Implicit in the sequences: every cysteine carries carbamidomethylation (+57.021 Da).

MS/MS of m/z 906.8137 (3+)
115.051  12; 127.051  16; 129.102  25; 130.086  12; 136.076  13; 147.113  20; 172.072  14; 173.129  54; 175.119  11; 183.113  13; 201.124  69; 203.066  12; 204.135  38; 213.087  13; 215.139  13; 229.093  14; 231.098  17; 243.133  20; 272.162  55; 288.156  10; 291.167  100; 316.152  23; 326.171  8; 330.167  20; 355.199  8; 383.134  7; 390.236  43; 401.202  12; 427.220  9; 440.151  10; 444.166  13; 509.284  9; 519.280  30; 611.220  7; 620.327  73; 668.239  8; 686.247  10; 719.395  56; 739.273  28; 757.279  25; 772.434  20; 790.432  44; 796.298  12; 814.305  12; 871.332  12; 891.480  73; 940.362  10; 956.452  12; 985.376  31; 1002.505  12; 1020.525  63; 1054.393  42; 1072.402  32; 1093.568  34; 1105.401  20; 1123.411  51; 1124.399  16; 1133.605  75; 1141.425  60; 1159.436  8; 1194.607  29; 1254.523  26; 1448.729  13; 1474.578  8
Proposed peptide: SIAAPLTDSELEALITGTYSTALQPR (0.60) or anything else (0.40)
Measured neutral mass: 2717.419 Da
Annotation: immonium Y = 136.08 | a(2)+ = 173.13 | y(1)+ = 175.12 | b(2)-H2O+ = 183.11 | b(2)+ = 201.12 | b(3)+ = 272.16 | y(7)+ = 772.43 | y(10)+ = 1093.57 | y(11)+ = 1194.61

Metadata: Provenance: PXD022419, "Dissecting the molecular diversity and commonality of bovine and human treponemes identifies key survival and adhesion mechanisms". Protease for the digest: trypsin. Source instrument: Q Exactive.